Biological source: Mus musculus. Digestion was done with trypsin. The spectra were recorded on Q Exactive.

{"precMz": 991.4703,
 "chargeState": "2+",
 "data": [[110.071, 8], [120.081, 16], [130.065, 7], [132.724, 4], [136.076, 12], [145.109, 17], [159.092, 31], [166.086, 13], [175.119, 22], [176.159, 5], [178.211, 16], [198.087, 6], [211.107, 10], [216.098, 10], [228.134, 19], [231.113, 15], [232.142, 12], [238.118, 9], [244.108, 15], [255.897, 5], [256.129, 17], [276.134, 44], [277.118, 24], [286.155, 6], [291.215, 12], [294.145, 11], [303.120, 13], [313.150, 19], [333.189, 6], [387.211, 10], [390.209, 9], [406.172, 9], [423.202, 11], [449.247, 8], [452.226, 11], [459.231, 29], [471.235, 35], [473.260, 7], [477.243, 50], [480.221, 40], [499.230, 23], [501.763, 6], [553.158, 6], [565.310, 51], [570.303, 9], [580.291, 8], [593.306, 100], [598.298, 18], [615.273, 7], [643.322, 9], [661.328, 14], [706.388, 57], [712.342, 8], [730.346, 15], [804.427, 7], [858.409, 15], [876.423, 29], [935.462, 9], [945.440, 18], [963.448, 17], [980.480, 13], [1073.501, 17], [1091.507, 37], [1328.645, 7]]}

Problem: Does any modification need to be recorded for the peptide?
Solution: Yes, the following: an iTRAQ 4-plex tag on the N-terminus.

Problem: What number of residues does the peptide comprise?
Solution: A total of 18 residues.

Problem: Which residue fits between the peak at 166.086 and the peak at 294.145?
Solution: The spacing comes out at 128.059. That corresponds to glutamine (Q), residue mass 128.059.

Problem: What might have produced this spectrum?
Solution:
#1 [iTRAQ4plex]-STGSPSSQSQPGTGWVQF: almost certain

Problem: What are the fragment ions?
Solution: 477.243 [b4]; 276.134 [y2-H2O]; 1091.507 [b10]; 471.235 [internal GWVQ]; 159.092 [imm W]; 876.423 [b8]; 459.231 [b4-H2O]; 277.118 [y2-NH3]; 499.230 [internal PGTGW]; 313.150 [internal SQP]; 598.298 [internal PGTGWV]; 945.440 [b9-H2O]; 1073.501 [b10-H2O]; 145.109 [cleaved tag]; 256.129 [internal PGT]; 963.448 [b9]; 120.081 [imm F]; 858.409 [b8-H2O]; 730.346 [b7-H2O]; 661.328 [b6]; 166.086 [y1]; 232.142 [b1]; 294.145 [y2]; 216.098 [internal GTG]; 238.118 [internal PGT-H2O]; 390.209 [b3]; 643.322 [b6-H2O]; 449.247 [a4]; 615.273 [internal PSSQSQ]; 333.189 [b2]; 198.087 [internal GTG-H2O]

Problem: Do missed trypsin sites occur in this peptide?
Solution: It has none.